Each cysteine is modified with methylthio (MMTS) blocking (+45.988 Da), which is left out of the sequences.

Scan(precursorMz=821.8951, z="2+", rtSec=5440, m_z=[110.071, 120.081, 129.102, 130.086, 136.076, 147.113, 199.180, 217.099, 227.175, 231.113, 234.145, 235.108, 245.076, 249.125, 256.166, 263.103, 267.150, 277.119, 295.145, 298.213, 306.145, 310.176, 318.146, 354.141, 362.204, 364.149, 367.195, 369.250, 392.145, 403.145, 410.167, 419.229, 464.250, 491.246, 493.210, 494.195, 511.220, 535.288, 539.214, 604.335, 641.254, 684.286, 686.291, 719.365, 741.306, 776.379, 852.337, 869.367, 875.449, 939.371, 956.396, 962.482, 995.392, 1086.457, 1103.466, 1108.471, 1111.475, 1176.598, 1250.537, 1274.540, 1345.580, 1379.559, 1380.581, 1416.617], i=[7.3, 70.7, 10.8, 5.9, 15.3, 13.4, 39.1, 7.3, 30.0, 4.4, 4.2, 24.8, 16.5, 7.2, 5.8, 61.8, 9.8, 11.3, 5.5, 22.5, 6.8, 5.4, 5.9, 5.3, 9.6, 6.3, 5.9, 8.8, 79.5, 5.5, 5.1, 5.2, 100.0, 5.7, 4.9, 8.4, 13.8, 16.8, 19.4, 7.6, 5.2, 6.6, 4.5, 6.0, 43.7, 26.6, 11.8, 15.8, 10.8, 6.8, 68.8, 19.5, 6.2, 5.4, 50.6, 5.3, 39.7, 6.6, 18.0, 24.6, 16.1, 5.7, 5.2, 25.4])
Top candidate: LIAAYCSVGDIEGASK
Conf.: high
Modified residues: only the fixed ones | Molecular formula: C70H115N17O24S2 | Backbone bonds with an ion: 13 of 15 | Protein's organism: Rattus norvegicus | Neutral mass: 1641.776 Da | Order not shown by the fragments: G13-A14
Annotation: 129.10 is y1-H2O; 130.09 is y1-NH3; 136.08 is immonium Y; 147.11 is y1; 199.18 is a2; 227.18 is b2; 234.15 is y2; 256.17 is int(IAA); 298.21 is b3; 306.15 is int(AAY); 362.20 is y4; 369.25 is b4; 419.23 is int(IAAY); 491.25 is y5; 604.34 is y6; 719.37 is y7; 776.38 is y8; 875.45 is y9; 962.48 is y10; 1111.48 is y11; 1274.54 is y12; 1345.58 is y13; 1416.62 is y14
Further peaks fit a co-eluting peptide: FDEFFSQGCAPGYK, 2+, precursor 821.34. Ions: 263.10 is b2; 310.18 is y2; 367.20 is y3; 392.15 is b3; 464.25 is y4; 535.29 is y5; 539.21 is b4; 684.29 is y6; 741.31 is y7; 869.37 is y8; 956.40 is y9; 1103.47 is y10; 1250.54 is y11

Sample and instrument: The sample was sourced from Rattus norvegicus. Experimental condition: strain: BXH6 recombinant inbred; material: liver; genotype: wild type. Digestion: trypsin. Spectra from Orbitrap Exploris 480, fragmentation method HCD.